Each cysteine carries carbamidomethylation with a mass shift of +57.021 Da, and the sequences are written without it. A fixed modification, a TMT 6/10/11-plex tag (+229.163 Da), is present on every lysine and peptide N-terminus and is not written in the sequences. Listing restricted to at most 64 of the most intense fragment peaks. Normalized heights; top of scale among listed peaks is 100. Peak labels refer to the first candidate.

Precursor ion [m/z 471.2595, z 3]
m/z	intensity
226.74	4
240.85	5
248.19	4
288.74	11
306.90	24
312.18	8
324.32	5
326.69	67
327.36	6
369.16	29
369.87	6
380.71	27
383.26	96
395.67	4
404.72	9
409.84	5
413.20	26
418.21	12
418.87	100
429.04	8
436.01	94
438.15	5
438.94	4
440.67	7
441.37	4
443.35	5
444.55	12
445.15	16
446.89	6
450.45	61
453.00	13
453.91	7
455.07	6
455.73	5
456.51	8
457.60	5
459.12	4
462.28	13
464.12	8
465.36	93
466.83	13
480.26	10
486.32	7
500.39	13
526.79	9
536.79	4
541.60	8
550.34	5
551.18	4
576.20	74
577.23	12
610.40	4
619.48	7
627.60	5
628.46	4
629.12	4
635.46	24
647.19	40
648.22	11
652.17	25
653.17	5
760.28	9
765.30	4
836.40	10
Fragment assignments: y2 at 312.18; y3 at 413.20; y4 at 576.20; y4^2 at 288.74; y5 at 647.19; y6 at 760.28; y6^2 at 380.71; y7^2 at 438.15; y8^2 at 466.83; b2 at 480.26; b4 at 652.17; b4^2 at 326.69; b5 at 765.30; b5^2 at 383.26; b6 at 836.40; b6^2 at 418.87; b7^2 at 500.39; b2-H2O at 462.28; precursor-H2O^3 at 465.36; y4 iso1 at 577.23; y5 iso1 at 648.22; b4 iso1 at 653.17
Suggested sequence: LHGDLAYTHR
Confidence in the match: 99%
PTMs: only the fixed ones
Chemical formula: C60[13C]4H99N18[15N]O17
Bond coverage: 7 of 9
Protein: Sorting nexin-15 (Snx15, Q91WE1)
Residues: 58-67
Taxon: Mus musculus
Precursor neutral mass: 1410.757 Da
Order not shown by the fragments: L1-H2, H9-R10

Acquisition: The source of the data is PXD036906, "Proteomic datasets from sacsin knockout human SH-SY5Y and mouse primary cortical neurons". In terms of species, the sample is from Mus musculus. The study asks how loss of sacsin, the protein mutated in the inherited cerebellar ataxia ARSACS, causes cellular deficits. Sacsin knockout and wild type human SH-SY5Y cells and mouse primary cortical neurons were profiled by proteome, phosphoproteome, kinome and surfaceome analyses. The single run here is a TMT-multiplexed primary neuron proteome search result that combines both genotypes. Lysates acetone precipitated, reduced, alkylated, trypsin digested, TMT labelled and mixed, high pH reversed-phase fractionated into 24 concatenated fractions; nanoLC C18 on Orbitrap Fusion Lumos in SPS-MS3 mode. Digestion enzyme: trypsin. Fragmentation was done with CID. Fragment m/z values are accurate only to about 0.5.